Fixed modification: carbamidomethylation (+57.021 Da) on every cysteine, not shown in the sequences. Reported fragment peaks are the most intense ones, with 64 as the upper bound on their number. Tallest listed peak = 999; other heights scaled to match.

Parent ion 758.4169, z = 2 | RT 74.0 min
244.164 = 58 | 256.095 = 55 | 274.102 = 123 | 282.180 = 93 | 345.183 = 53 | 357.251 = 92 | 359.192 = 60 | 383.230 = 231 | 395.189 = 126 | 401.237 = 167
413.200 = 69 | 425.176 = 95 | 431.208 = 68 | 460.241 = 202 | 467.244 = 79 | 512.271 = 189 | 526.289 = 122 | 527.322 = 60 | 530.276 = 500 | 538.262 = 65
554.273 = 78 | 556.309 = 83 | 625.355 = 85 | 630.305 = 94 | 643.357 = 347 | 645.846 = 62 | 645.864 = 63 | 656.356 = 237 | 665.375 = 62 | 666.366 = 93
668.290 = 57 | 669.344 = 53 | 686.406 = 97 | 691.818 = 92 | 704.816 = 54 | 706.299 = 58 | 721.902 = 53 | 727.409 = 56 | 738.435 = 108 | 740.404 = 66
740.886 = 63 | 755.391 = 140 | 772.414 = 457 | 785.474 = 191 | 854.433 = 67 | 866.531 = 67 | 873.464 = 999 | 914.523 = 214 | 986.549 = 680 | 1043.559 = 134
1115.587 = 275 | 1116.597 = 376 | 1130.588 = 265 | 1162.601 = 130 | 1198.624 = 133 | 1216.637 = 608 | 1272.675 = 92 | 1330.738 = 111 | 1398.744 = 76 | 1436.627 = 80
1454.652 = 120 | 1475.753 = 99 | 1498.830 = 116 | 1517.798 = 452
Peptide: VDLTTLTQLASEPK (prob. 0.90)
Formula: C66H114N16O24
Calculated monoisotopic mass: 1514.8192 Da
Error: +0.0 ppm
Intensity explained: 38%
Backbone bonds with an ion: 5 of 13
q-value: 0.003
Observed mass: 1514.819 Da
Order not shown by the fragments: V1-T5, Q8-A10, S11-E12, P13-K14
What each peak is: 244.16 = y2, 431.21 = internal DLTT, 460.24 = y4, 512.27 = b5-H2O, 530.28 = b5, 625.36 = b6-H2O, 643.36 = b6, 755.39 = y7-NH3, 772.41 = y7, 873.46 = y8, 986.55 = y9, 1272.68 = b12, 1398.74 = y13-H2O

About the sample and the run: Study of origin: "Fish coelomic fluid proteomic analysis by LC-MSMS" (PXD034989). Enzyme used for proteolysis: trypsin. What were the spectra measured on? timsTOF Pro.